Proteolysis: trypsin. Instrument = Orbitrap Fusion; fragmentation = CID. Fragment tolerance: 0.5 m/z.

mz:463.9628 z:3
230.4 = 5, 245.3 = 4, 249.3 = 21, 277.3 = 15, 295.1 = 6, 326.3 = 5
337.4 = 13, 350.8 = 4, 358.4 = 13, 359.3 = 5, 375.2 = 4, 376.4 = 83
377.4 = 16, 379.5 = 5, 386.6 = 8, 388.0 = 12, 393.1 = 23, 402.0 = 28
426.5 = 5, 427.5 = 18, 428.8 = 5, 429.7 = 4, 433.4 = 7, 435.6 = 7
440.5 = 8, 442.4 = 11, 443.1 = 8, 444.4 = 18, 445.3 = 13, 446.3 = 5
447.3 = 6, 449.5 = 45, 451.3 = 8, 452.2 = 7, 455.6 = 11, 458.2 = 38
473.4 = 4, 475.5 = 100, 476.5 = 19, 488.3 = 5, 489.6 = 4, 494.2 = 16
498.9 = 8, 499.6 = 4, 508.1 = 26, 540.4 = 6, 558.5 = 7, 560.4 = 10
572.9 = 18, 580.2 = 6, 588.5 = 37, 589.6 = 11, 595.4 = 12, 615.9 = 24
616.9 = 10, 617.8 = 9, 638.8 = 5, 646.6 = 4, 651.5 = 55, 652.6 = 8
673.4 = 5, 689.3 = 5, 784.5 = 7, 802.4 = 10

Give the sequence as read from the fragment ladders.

Precursor neutral mass is 1388.867 Da (m/z 463.9628, charge state 3+).

y series from the C-terminal end, starting value H2O + H+ (19.018):
y1 376.4: +357.4 = K(+229.16)
y2 475.5: +99.1 = V
y3 588.5: +113.0 = L/I
Gap between the last y ion and the whole peptide (MH+): 801.4 = a gap, left open

The b ions, taken from the N-terminus, build up from a proton (1.007):
b(n) 558.5: +557.5 = a gap, left open
b(n) 673.4: +114.9 = D
b(n) 802.4: +129.0 = E
Difference between MH+ less water and the last b ion: 569.5 = a gap, left open

The steps fix [557.5 Da]DELVK(+229.16), where a mass stands for residues that they leave open. L = Leu or Ile.

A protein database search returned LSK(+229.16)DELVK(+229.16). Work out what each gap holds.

LSK(+229.16) accounts for the 557.5 gap (calc. 557.374).
Calculated mass 1388.864 Da; observed 1388.867 Da.

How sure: 99%
Peak assignments: 337.4 (b4^2) | 358.4 (y1-H2O) | 376.4 (y1) | 377.4 (y1 iso1) | 402.0 (b5^2) | 449.5 (b6-H2O^2) | 475.5 (y2) | 476.5 (y2 iso1) | 508.1 (b7^2) | 558.5 (b3) | 588.5 (y3) | 589.6 (y3 iso1) | 595.4 (y6^2) | 673.4 (b4) | 802.4 (b5)